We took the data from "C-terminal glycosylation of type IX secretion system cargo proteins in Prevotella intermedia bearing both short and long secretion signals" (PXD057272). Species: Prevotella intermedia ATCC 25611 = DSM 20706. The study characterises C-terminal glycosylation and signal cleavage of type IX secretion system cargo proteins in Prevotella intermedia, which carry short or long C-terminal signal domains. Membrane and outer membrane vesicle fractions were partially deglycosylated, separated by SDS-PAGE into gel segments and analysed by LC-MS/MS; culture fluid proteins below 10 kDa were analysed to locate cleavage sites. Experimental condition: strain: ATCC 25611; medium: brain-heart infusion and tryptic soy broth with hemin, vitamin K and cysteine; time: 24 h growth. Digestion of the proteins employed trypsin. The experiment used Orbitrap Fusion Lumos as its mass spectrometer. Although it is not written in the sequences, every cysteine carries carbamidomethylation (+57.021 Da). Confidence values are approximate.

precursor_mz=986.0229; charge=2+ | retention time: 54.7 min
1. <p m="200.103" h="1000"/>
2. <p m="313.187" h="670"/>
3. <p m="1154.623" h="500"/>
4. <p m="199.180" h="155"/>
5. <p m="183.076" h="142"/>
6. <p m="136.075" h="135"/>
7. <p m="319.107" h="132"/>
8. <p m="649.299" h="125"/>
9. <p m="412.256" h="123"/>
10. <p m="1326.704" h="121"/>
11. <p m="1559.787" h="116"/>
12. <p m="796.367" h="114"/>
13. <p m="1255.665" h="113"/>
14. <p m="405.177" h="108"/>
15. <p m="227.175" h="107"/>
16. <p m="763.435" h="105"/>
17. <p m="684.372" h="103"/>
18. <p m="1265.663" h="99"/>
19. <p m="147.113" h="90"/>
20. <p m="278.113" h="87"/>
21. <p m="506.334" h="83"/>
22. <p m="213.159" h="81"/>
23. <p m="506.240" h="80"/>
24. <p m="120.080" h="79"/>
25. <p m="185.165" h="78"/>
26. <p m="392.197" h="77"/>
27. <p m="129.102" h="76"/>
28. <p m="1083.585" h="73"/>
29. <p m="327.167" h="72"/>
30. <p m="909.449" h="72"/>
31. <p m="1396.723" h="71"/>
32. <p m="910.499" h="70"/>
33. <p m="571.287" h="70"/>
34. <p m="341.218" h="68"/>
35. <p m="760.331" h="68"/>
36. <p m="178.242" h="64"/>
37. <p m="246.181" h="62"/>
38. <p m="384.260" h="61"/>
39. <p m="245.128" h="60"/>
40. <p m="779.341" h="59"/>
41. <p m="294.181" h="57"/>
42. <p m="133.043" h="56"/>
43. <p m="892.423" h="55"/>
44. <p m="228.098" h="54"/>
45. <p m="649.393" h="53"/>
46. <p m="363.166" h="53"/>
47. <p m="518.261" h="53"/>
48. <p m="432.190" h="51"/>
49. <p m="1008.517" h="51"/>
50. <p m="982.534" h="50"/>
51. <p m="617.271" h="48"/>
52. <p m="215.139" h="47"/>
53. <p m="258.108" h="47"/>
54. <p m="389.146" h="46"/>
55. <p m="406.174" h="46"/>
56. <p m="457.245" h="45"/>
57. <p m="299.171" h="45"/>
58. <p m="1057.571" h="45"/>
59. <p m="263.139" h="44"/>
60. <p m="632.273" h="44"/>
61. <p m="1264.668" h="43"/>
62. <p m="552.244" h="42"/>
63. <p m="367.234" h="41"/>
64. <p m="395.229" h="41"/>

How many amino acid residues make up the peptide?
16 amino acid residues.

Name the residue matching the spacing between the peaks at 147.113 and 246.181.
The gap comes to 99.068. The residue that fits is valine (V), residue mass 99.068.

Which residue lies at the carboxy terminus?
It is lysine (K).

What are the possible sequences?
#1 AQLVYNQPFFNE(me)FLVK - 90%

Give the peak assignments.
120.080: imm. F; 129.102: y1-H2O; 136.075: imm. Y; 147.113: y1; 183.076: b2-NH3; 185.165: internal LV-CO; 200.103: b2; 213.159: internal LV; 245.128: internal PF; 246.181: y2; 258.108: internal NE(me); 263.139: internal VY; 278.113: internal YN; 313.187: b3; 341.218: internal QLV; 384.260: a4; 392.197: internal PFF; 395.229: b4-NH3; 405.177: internal FNE(me); 406.174: internal YNQ; 412.256: b4; 506.240: internal PFFN; 506.334: y4; 518.261: internal NE(me)FL; 552.244: internal FFNE(me); 649.299: internal PFFNE(me); 649.393: y5; 763.435: y6; 796.367: internal PFFNE(me)F; 910.499: y7; 1057.571: y8; 1154.623: y9; 1264.668: y10-H2O; 1265.663: y10-NH3; 1396.723: y11; 1559.787: y12

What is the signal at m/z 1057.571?
m/z 1057.571, ion y8, the last 8 residues (FFNEFLVK), charge 1+.

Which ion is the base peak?
The peak at m/z 200.103 is b2: the first 2 residues (AQ), charge 1+.